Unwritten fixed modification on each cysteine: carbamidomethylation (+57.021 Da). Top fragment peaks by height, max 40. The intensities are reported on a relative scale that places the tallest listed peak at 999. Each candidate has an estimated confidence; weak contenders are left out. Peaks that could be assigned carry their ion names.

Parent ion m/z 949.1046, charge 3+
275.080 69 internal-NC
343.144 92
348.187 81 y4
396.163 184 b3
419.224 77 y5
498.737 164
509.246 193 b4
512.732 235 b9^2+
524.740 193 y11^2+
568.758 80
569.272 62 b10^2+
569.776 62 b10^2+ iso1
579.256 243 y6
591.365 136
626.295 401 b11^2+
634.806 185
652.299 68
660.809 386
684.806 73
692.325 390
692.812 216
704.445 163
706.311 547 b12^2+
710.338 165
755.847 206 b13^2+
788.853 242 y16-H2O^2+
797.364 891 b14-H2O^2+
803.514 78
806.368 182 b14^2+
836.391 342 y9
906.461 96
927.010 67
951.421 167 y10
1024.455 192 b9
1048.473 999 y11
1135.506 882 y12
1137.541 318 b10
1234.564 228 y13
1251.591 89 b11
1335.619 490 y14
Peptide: [+43.0058]-TNHIGHTGYLNCVTVSPDGSLCASGGK
Confidence: fairly confident
Chemical formula: C117H185N37O42S2; Monoisotopic mass: 2844.2919 Da; Precursor mass error: +0.0 ppm; Bond coverage: 15 of 26; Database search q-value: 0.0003; From protein: Small ribosomal subunit protein RACK1 (NEMVEDRAFT_v1g167953, A7S9A5); Location: 186-212; Species: Nematostella vectensis

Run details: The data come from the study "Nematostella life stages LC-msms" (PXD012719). Sample from Nematostella vectensis. Protein digestion was performed with trypsin. Mass spectrometer Q Exactive, fragmentation HCD.